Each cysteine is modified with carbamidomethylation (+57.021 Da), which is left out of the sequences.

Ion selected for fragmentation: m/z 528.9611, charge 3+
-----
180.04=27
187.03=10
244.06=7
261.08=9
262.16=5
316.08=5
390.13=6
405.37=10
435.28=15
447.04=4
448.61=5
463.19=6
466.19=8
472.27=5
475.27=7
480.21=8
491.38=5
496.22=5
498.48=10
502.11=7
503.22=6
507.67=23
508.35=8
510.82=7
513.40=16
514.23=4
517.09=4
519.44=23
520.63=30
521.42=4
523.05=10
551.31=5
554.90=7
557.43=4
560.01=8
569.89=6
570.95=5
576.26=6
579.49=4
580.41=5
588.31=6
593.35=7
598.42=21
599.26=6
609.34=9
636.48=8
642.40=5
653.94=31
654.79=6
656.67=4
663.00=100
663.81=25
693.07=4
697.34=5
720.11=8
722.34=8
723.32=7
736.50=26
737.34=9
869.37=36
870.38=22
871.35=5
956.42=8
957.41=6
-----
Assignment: LM[Oxidation]EGITDSLHLLVK
Est. probability: 99%
Molecular formula: C70H121N17O22S; Theoretical neutral mass: 1583.8593 Da; Mass error: +1.4 ppm; Intensity explained: 42%; Species: Mus musculus; Observed mass: 1583.861 Da
Fragment assignments: 180.04 is y3^2+ | 261.08 is b2 | 390.13 is b3 | 405.37 is y7^2+ | 447.04 is b4 | 472.27 is y4 | 513.40 is y9^2+ | 523.05 is p-H2O^3+ | 557.43 is b10^2+ | 560.01 is b5 | 569.89 is y10^2+ | 598.42 is y11^2+ | 609.34 is y5 | 653.94 is y12-H2O^2+ | 663.00 is y12^2+ | 722.34 is y6 | 736.50 is y13^2+

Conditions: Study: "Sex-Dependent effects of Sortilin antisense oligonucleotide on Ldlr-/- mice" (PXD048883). Species: Mus musculus. Aortic arches bead-homogenized, digested with the iST kit (30 µg protein); label-free nanoLC-MS/MS on C18 (90 min gradient) with an Orbitrap Fusion Lumos, top-speed CID and ion-trap MS/MS. Proteins were proteolysed with trypsin. Fragmentation by CID; spectra measured on Orbitrap Fusion Lumos. Fragments were measured at unit resolution, so match them within 0.5 m/z.